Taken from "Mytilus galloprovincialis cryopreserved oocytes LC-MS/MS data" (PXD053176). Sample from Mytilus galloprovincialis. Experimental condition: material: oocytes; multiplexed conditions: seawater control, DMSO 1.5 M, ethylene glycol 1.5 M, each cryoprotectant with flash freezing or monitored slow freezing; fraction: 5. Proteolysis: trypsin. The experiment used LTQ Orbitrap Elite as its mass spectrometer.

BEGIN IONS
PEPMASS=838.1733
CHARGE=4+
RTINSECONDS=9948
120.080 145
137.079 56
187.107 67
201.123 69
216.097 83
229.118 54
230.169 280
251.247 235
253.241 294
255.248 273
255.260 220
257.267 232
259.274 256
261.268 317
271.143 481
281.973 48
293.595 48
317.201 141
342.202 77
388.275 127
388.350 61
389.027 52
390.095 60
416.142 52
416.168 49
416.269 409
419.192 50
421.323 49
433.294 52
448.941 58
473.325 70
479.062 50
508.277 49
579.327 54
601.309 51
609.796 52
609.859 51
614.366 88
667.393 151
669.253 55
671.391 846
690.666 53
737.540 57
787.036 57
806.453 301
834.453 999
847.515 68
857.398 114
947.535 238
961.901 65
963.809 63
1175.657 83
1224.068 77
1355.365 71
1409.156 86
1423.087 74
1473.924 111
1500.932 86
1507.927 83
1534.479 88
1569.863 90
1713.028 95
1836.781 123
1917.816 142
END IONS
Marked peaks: 433.29 = y2; 667.39 = y4; 857.40 = y13++; 317.20 = b1; 416.27 = b2; 614.37 = b4; 671.39 = b5; 834.45 = b6; 947.54 = b7; 1175.66 = b9; 388.28 = a2; 806.45 = a6; 342.20 = int(ILD); 419.19 = int(PTGY); 120.08 = imm. F; 230.17 = intact tag
Putative IDs:
1) (+229.16)-SVPTGYILDVSQFC(+57.02)GEISNRDDFSGK(+229.16), 0.90
Calculated monoisotopic mass: 3348.6702 Da | Error: -1.8 ppm | Explained intensity: 45% | Bond coverage: 10 of 25 | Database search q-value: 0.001 | Neutral mass: 3348.664 Da | Specificity: one end was not made by the enzyme | Order not shown by the fragments: P3-T4, L8-D9, V10-F13, C14-D22, F23-S24, G25-K26